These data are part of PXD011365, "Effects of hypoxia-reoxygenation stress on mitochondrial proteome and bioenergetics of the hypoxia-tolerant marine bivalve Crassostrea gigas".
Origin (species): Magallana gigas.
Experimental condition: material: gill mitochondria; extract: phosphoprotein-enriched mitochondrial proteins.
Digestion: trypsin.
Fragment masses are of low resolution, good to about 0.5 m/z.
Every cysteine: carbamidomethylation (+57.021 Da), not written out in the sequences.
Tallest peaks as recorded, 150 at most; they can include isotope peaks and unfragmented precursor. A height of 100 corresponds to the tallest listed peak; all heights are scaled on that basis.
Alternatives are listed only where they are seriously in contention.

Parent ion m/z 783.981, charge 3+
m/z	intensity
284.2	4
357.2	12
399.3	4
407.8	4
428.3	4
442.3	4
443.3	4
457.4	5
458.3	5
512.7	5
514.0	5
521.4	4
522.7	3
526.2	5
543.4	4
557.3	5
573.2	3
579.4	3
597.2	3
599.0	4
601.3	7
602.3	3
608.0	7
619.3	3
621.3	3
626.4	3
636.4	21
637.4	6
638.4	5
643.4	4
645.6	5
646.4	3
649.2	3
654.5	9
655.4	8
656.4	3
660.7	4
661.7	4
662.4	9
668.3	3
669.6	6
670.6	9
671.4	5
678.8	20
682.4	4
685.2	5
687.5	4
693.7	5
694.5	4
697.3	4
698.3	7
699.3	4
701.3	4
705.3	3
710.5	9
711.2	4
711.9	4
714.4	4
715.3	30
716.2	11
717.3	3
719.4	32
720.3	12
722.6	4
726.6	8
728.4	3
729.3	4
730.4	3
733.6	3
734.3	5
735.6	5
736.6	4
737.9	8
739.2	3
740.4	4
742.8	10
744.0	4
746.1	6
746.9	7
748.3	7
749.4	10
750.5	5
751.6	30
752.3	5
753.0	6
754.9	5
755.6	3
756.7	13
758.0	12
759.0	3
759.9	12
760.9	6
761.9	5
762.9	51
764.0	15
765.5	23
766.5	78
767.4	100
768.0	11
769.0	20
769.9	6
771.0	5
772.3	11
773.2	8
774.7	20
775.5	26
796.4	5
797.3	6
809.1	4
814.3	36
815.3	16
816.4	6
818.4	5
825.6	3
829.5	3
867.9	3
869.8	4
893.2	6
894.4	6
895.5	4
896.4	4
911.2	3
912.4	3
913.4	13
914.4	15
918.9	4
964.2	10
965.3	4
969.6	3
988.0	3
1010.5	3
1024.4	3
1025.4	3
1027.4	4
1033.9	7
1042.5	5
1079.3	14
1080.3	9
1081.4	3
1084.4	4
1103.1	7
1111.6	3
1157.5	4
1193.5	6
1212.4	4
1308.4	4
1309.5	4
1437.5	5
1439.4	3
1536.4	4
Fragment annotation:
284.2: y2
601.3: y5
602.3: y5 isotope
636.4: y12++
649.2: b5
710.5: b13-H2O++
715.3: y6
716.2: y6 isotope
719.4: b13++
759.9: b14-H2O++
769.0: b14++
814.3: y7
815.3: y7 isotope
893.2: b7
913.4: y8
964.2: b8
965.3: b8 isotope
1079.3: b9
1080.3: b9 isotope
1157.5: y10
1193.5: b11
1308.4: b12
1309.5: b12 isotope
1437.5: b13
Top hit: SREM[+15.9949]EDEADGGDEVVNSDDHK
Confidence: 0.99
Could also be: none
Mods: oxidation on M4
Elemental formula: C90H140N28O44S
Monoisotopic mass: 2348.9299 Da
Explained intensity: 23%
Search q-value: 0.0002
Residues the ladder does not order: S1-E5, D6-E7, S17-D19, H20-K21